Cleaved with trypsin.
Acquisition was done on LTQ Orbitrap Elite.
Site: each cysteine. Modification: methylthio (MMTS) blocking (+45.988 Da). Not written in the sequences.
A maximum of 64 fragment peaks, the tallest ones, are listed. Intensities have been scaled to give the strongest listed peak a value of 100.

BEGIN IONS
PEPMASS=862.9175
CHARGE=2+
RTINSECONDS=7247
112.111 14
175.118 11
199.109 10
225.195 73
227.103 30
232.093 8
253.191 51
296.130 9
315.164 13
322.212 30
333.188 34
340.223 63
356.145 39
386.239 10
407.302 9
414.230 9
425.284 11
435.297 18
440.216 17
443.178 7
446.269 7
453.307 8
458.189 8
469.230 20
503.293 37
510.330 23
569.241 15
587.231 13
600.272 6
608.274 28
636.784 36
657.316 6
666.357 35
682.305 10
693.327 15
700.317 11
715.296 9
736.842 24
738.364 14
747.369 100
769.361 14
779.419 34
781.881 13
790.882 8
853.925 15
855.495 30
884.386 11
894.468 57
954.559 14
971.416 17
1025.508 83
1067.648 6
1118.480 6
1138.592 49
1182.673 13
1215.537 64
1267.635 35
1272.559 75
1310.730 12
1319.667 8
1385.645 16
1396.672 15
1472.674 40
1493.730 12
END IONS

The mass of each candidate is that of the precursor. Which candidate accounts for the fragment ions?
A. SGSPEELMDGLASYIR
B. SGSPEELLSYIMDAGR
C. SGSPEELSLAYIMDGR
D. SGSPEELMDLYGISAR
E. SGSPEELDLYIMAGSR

Choice D, SGSPEELMDLYGISAR. For the b and y ions, the match counts are 13 for A, 12 for B, 12 for C, 17 for D and 12 for E.

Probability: 0.90
Matched peaks: 747.369: y13^2+; 1025.508: y9; 894.468: y8; 1138.592: y10; 356.145: internal PEE; 503.293: y5; 1267.635: y11; 666.357: y6; 333.188: y3; 469.230: internal PEEL; 1396.672: y12; 738.364: y13-H2O^2+; 781.881: y14-H2O^2+; 587.231: b6; 1493.730: y13; 700.317: b7; 175.118: y1; 682.305: b7-H2O; 715.296: internal PEELMD; 790.882: y14^2+; 458.189: b5; 232.093: b3; 446.269: y4; 443.178: internal SPEE; 600.272: internal PEELM